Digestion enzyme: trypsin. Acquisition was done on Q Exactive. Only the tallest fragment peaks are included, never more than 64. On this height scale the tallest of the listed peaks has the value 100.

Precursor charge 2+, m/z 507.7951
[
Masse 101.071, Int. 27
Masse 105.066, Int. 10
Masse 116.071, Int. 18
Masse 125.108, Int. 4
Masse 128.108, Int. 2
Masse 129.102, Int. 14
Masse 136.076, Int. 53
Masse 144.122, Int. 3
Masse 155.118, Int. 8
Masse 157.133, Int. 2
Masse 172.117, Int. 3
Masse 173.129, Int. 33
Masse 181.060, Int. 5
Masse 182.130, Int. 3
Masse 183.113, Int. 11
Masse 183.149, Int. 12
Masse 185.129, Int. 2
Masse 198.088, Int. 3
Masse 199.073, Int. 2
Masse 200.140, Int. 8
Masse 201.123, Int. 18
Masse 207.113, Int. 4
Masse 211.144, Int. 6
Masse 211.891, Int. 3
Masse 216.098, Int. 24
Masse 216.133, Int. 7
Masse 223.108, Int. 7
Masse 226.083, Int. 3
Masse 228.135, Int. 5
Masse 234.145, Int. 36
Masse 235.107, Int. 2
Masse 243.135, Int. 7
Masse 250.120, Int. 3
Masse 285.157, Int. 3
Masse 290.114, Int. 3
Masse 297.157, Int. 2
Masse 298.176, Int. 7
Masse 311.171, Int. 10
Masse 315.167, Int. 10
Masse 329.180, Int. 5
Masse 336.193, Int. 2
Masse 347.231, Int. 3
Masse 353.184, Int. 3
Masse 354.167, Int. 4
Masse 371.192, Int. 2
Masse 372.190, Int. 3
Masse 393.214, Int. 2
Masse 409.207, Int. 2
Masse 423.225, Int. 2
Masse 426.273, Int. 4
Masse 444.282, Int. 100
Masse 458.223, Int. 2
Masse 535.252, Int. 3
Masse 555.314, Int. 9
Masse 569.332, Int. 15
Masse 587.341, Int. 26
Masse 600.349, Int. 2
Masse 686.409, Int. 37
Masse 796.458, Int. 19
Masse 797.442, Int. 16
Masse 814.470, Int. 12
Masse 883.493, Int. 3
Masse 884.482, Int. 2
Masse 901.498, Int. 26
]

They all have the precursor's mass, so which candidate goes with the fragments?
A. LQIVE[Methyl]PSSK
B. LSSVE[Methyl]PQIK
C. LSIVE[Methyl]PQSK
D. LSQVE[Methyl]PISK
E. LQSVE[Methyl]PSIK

Best fit: D
Matched b and y ions per candidate: 2 for A, 3 for B, 4 for C, 9 for D and 6 for E.

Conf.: fairly high
Peak assignments:
m/z 234.145: y2
m/z 347.231: y3
m/z 444.282: y4
m/z 587.341: y5
m/z 686.409: y6
m/z 814.470: y7
m/z 901.498: y8
m/z 201.123: b2
m/z 329.180: b3
m/z 129.102: y1-H2O
m/z 216.133: y2-H2O
m/z 426.273: y4-H2O
m/z 569.332: y5-H2O
m/z 796.458: y7-H2O
m/z 797.442: y7-NH3
m/z 883.493: y8-H2O
m/z 183.113: b2-H2O
m/z 311.171: b3-H2O
m/z 173.129: a2
m/z 183.149: internal PI-CO
m/z 198.088: internal SQ-H2O
m/z 200.140: internal QV-CO
m/z 211.144: internal PI
m/z 216.098: internal SQ
m/z 228.135: internal QV
m/z 243.135: internal VE[Methyl]
m/z 297.157: internal SQV-H2O
m/z 298.176: internal PIS
m/z 315.167: internal SQV
m/z 353.184: internal QVE[Methyl]-H2O
m/z 371.192: internal QVE[Methyl]
m/z 458.223: internal SQVE[Methyl]
m/z 101.071: immonium Q